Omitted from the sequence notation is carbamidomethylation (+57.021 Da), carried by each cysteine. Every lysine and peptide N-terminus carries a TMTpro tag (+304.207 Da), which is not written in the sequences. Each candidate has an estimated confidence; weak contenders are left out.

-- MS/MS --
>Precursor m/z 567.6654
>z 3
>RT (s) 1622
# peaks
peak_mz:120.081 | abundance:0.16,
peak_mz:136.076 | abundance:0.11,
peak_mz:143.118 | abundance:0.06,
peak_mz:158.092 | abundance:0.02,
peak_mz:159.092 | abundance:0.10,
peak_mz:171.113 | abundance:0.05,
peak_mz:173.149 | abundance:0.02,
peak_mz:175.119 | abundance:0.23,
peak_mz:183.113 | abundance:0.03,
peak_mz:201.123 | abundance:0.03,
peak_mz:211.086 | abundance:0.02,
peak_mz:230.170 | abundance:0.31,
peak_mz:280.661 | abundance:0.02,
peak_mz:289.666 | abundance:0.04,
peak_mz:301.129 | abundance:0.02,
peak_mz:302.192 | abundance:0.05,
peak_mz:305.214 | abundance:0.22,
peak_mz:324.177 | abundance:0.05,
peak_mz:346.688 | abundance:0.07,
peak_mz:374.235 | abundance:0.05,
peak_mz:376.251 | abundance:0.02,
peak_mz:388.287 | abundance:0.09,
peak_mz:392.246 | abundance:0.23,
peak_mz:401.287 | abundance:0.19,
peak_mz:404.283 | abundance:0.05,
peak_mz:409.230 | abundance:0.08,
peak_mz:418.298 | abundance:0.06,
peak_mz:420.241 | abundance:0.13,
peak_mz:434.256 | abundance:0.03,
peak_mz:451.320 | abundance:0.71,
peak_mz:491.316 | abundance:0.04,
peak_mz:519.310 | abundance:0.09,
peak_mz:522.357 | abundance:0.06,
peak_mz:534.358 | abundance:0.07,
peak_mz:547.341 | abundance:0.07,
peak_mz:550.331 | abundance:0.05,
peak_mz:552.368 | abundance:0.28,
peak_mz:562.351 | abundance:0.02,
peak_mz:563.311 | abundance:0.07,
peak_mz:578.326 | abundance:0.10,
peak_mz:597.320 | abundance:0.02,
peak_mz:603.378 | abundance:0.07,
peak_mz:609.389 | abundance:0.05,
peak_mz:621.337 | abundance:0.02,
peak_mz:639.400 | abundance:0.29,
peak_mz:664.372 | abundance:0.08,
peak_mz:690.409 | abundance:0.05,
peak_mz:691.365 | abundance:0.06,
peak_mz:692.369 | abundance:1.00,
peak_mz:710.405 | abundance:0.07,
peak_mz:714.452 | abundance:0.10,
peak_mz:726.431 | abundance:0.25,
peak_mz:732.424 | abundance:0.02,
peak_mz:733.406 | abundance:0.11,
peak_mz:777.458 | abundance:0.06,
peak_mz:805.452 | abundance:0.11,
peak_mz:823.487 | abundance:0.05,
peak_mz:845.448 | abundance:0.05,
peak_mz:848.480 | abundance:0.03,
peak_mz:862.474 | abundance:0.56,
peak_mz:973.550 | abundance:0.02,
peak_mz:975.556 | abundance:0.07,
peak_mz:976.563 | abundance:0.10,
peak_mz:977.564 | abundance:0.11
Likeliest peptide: SWNLGLSSTK (confidence 0.99)
Mods: only the fixed ones; Molecular formula: C64[13C]14H127N15[15N]4O22; Error: -0.6 ppm; Intensity explained: 59%; Backbone bonds with an ion: 9 of 9; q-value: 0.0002; Source protein: Cation-independent mannose-6-phosphate receptor (Igf2r, Q07113); Observed mass: 1699.974 Da
Ion assignments: 692.369 [b3], 451.320 [y1], 862.474 [b5], 639.400 [y3], 552.368 [y2], 726.431 [y4], 392.246 [b1], 305.214 [intact tag], 805.452 [b4], 159.092 [imm(W)], 578.326 [b2], 664.372 [a3], 975.556 [b6], 534.358 [y2-H2O], 143.118 [int. LG-CO], 777.458 [a4], 550.331 [a2], 845.448 [b5-NH3], 171.113 [int. LG], 183.113 [int. LS-H2O], 201.123 [int. LS], 301.129 [int. WN]

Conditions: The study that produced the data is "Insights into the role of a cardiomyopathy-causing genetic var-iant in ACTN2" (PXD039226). Source organism: Mus musculus. The sample: strain: C57BL/6J; material: embryonic heart ventricle; time: embryonic day 15.5; multiplexed genotypes: wild type and homozygous Actn2 p.Met228Thr (6 each). The peptides come from proteins digested with trypsin. Instrument of acquisition: Q Exactive HF.